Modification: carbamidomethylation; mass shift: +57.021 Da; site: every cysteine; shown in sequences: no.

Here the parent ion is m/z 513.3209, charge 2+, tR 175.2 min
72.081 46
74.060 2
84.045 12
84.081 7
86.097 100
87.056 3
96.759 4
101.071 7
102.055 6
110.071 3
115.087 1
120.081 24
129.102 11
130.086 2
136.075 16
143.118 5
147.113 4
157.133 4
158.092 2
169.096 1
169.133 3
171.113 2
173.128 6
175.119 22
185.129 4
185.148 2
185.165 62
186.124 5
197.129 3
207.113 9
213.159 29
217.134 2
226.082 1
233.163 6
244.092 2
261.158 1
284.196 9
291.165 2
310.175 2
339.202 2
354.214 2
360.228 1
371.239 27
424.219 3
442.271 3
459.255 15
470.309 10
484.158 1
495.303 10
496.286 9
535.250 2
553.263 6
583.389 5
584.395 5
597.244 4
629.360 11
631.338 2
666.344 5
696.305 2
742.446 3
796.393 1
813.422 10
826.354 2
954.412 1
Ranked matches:
  VLALGLPASGK: 99%
PTMs: none
Elemental formula: C47H84N12O13
Theoretical neutral mass: 1024.6281 Da
Precursor error: -0.8 ppm
Source protein: Uncharacterized protein (TRIADDRAFT_60766, B3S8W4)
Residues: 82-92
Observed mass: 1024.627 Da
Stretches of unproven order: V1-L2, G5-L6, P7-A8, S9-G10
Annotation: y1 +K = 147.113 | y3 +SG = 291.165 | y5 +PA = 459.255 | y7 +GL = 629.360 | y8 +L = 742.446 | b2 +VL = 213.159 | b3 +A = 284.196 | y1-H2O = 129.102 | y1-NH3 = 130.086 | y2-H2O = 186.124 | a2 = 185.165 | internal LG-CO = 143.118 | internal LA-CO = 157.133 | internal PA = 169.096 | internal LG = 171.113 | internal LA = 185.129 | internal GLPA = 339.202 | imm. V = 72.081 | imm. K-NH3 = 84.081 | imm. L/I = 86.097

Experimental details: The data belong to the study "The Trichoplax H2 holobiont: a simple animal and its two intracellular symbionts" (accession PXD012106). The biological material was derived from Trichoplax sp. H2. The peptides result from digestion with trypsin. Fragmentation was carried out by HCD, with Q Exactive as the instrument.